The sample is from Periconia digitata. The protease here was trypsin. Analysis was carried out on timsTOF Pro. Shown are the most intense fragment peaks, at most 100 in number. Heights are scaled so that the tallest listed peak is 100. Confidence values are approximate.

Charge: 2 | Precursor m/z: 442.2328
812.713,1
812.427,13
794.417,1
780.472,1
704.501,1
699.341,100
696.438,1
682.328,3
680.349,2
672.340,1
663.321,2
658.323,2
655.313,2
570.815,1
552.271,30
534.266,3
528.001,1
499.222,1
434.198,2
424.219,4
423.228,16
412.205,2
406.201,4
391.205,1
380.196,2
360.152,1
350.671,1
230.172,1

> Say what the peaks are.
423.228: y3 +FTR
552.271: y4 +E
699.341: y5 +F
812.427: y6 +L
406.201: y3-17
534.266: y4-18
682.328: y5-17
794.417: y6-18

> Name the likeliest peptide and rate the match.
ALFEFTR
Chance of being right: 0.99

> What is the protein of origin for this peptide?
Copper transport protein (PDIGIT_LOCUS5638, A0A9W4UD99), residues 140 to 146.

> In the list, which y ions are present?
y3, y4, y5 and y6.

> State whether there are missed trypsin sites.
No missed cleavages.